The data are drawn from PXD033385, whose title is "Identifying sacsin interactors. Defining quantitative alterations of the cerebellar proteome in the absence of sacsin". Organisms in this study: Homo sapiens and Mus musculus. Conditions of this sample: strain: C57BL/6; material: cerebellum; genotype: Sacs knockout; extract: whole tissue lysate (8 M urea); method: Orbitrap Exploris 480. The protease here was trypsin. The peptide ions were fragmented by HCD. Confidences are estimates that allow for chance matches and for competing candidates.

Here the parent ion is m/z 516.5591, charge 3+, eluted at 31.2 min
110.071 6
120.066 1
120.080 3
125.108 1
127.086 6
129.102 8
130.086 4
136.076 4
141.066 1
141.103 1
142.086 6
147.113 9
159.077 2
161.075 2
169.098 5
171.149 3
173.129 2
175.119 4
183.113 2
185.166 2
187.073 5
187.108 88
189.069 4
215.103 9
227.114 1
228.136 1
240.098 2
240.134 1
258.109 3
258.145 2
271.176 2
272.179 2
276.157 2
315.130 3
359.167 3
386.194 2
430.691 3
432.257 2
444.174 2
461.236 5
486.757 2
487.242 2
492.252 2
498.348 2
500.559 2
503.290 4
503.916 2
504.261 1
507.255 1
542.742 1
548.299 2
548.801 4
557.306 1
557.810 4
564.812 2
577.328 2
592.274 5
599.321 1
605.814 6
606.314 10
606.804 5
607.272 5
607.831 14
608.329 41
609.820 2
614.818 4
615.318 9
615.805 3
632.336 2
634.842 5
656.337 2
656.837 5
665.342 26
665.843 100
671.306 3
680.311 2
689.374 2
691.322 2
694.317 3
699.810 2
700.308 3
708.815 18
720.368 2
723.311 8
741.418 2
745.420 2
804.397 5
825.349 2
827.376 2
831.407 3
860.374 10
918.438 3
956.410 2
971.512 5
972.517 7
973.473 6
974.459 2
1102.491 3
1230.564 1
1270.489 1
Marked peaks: 147.113 y1 | 276.157 y2 | 461.236 y4 | 592.274 y5 | 723.311 y6 | 860.374 y7 | 430.691 y7++ | 973.473 y8 | 487.242 y8++ | 1102.491 y9 | 1230.564 y10 | 680.311 y11++ | 708.815 y12++ | 189.069 b2 | 825.349 b7 | 956.410 b8 | 129.102 y1-H2O | 130.086 y1-NH3 | 258.145 y2-H2O | 542.742 y9-H2O++ | 607.272 y10-NH3++ | 671.306 y11-H2O++ | 699.810 y12-H2O++ | 700.308 y12-NH3++ | 161.075 a2 | 110.071 imm(H)
Candidate peptides:
1. MGEQELHMMGQEK	0.99
Modifications: none; Formula: C62H102N18O22S3; Precursor mass error: -1.5 ppm; Share of listed intensity explained: 20%; Bonds covered: 11 of 12; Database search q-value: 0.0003; Measured neutral mass: 1546.655 Da; Cleavage: one end was not made by the enzyme